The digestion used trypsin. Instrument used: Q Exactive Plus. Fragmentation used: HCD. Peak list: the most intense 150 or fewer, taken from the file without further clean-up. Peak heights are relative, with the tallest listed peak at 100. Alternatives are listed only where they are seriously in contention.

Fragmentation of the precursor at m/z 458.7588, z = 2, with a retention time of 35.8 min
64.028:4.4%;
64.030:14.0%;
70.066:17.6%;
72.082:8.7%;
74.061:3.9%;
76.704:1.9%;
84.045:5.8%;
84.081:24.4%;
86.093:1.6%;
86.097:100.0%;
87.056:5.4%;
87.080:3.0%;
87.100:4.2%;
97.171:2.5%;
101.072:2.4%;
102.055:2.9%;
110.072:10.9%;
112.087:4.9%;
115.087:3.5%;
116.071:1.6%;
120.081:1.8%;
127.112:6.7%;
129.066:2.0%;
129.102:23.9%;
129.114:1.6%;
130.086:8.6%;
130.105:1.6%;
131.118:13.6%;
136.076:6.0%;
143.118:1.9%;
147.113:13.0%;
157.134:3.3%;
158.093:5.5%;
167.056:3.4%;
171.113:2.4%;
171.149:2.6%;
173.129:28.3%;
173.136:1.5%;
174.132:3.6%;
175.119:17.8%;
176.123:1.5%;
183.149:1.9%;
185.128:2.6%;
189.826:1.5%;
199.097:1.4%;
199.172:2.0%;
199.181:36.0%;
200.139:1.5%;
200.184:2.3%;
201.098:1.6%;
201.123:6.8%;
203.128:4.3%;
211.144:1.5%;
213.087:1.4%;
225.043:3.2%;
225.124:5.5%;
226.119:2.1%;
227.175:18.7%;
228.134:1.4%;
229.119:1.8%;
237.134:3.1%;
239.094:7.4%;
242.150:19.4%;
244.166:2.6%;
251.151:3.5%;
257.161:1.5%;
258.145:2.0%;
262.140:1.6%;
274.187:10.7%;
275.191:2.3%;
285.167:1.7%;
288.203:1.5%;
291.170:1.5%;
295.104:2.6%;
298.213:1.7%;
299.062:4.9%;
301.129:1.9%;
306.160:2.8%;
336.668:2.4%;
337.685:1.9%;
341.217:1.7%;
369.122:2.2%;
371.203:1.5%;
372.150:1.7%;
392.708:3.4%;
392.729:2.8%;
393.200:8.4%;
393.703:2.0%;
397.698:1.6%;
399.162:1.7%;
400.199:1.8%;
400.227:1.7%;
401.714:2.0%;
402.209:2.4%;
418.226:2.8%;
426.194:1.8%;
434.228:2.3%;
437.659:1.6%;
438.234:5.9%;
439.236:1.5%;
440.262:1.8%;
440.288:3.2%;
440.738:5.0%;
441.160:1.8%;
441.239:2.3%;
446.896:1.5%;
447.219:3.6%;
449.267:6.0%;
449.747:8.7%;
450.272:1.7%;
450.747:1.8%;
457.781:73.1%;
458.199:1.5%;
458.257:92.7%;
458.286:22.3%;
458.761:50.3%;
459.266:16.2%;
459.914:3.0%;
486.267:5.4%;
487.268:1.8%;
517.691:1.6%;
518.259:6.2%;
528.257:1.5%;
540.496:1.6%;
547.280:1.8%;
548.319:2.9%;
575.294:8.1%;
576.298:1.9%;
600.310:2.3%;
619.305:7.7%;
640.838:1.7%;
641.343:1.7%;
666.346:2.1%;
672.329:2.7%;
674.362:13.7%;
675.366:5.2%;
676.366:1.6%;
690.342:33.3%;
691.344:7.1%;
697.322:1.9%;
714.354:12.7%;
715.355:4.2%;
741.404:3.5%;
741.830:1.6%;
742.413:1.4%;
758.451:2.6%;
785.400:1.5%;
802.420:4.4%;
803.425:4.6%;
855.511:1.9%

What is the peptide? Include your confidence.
{"LLATAGQDK": 0.99}

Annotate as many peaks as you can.
86.097  immonium L/I
458.761  precursor++
199.181  a2+
690.342  y7+
84.081  immonium K-NH3
129.102  y1-H2O+
227.175  b2+
459.266  precursor++ iso1
147.113  y1+
130.086  y1-NH3+
619.305  y6+
691.344  y7+ iso1
518.259  y5+
84.045  immonium Q-NH3
803.425  y8+
87.100  immonium L/I iso1
74.061  immonium T
447.219  y4+
672.329  y7-H2O+
101.072  immonium Q
336.668  y7-H2O++
200.184  a2+ iso1
298.213  b3+
372.150  int AGQD
262.140  y2+
130.105  y1-H2O+ iso1

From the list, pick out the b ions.
b2 and b3.